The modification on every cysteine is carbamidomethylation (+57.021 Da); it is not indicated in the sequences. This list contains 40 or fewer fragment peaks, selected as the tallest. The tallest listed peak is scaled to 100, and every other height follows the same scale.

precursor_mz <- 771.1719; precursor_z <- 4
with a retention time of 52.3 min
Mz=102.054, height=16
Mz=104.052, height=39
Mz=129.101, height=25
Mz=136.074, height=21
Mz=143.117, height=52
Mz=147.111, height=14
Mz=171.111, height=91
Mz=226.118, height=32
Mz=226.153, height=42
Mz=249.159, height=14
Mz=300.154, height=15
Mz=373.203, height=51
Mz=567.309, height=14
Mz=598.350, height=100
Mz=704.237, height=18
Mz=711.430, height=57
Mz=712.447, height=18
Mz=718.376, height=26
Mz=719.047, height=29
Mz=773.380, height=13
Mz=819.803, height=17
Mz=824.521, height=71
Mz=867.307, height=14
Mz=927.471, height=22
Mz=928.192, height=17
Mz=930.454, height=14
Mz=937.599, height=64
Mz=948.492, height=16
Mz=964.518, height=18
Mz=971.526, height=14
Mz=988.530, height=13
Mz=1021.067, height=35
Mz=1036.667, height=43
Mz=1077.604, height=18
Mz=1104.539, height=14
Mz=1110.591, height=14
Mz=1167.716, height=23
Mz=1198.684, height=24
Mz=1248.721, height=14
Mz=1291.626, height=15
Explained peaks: 147.111 y1 +K | 373.203 y3 +PE | 598.350 y5 +PK | 711.430 y6 +L | 824.521 y7 +I | 937.599 y8 +L | 1036.667 y9 +V | 1167.716 y10 +M | 1021.067 y18++ | 1077.604 y19++ +L | 171.111 b2 +VA | 300.154 b3 +E | 927.471 b9 | 129.101 y1-H2O | 948.492 b18-H2O++ | 143.117 a2 | 226.153 int. PK | 102.054 imm(E) | 104.052 imm(M)
Possible sequences:
  VAEGTQVLELPFKGDDITMVLILPKPEK selected as M+1, highly likely, 85%
  VAEGTQ[Deamidated]VLELPFKGDDITMVLILPKPEK, less likely, 5%
The extra dalton could be deamidation or an isotope peak.
Theoretical neutral mass: 3079.6879 Da; Taxon: Homo sapiens; Measured neutral mass: 3080.658 Da (M+1 peak); Stretches of unproven order: V1-A2, G4-E9, P11-T18, P24-K25, P26-E27

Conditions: Sample organism: Homo sapiens. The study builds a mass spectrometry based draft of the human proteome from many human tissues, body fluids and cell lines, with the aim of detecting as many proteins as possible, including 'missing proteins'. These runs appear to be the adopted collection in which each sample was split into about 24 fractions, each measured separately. Digested with trypsin. The spectra were recorded with HCD fragmentation.